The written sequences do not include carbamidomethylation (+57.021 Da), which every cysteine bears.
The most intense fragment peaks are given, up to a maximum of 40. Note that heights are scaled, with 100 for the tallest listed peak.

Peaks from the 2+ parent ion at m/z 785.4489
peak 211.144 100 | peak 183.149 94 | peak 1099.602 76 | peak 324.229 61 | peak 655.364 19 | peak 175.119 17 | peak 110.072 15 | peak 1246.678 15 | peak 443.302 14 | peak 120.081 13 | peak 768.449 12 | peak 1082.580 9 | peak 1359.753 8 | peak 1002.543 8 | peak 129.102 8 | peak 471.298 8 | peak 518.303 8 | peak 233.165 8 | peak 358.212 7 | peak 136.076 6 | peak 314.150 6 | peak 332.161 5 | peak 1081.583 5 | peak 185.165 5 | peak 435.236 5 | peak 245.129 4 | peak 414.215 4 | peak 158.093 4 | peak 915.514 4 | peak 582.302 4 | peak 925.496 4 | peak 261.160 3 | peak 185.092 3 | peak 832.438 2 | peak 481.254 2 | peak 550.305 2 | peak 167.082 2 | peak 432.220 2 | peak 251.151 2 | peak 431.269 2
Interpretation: PILFPSFIHSQKR
Certainty: almost certain
Could also be: none found
Modifications: none
Chemical formula: C75H116N20O17
Precursor error: +0.3 ppm
Protein match: Catalase (CAT, P04040)
Location: 158-170
Order not shown by the fragments: P1-I2, Q11-K12
Interpreted peaks: 211.144: b2 | 183.149: a2 | 1099.602: y9 | 324.229: b3 | 655.364: y5 | 175.119: y1 | 110.072: imm H | 1246.678: y10 | 443.302: a4 | 120.081: imm F | 768.449: y6 | 1082.580: y9-NH3 | 1359.753: y11 | 1002.543: y8 | 471.298: b4 | 518.303: y4 | 233.165: LF-CO internal | 358.212: LFP internal | 314.150: FPS-H2O internal | 332.161: FPS internal | 1081.583: y9-H2O | 245.129: FP internal | 158.093: y1-NH3 | 915.514: y7 | 582.302: PSFIH internal | 261.160: LF internal | 185.092: PS internal | 481.254: HSQK internal | 550.305: y9^2+ | 167.082: PS-H2O internal | 251.151: IH internal | 431.269: y3

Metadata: This one is from Homo sapiens. How were the ions fragmented? By HCD.